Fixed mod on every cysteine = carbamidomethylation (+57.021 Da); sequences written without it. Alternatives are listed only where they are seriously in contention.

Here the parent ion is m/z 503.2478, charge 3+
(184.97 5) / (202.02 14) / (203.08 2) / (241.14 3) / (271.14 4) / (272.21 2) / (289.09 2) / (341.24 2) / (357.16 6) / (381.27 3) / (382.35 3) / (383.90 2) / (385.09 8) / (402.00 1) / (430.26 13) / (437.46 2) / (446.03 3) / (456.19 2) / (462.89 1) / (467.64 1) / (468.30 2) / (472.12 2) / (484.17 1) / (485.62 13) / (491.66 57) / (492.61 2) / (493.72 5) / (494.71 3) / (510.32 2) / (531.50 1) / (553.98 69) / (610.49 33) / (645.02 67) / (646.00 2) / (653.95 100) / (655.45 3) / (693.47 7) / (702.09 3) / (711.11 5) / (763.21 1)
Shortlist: {"SNSLSEETEDLRK": "confident"}
PTMs: none; Elemental formula: C60H102N18O27; Cleavages seen: 6 of 12; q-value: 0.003; Measured neutral mass: 1506.722 Da
Marked peaks: {"b2-NH3": 184.97, "b2": 202.02, "b3-H2O": 271.14, "b3": 289.09, "y6 2+": 381.27, "b4-NH3": 385.09, "y11-H2O 3+": 430.26, "y7 2+": 446.03, "y9 2+": 553.98, "y10 2+": 610.49, "y11-H2O 2+": 645.02, "y11 2+": 653.95, "y12 2+": 711.11}

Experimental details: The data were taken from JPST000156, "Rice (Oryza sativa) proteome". Sample from Oryza sativa. Shotgun proteogenomics of undifferentiated cultured rice cells to build a proteome database that maps peptides to the rice genome and finds novel gene features. Tryptic digests were analysed unfractionated or after strong cation exchange or isoelectric focusing fractionation. Proteins were digested with trypsin. Instrument used: LTQ Orbitrap. MS2 resolution: low (0.5 m/z tolerance).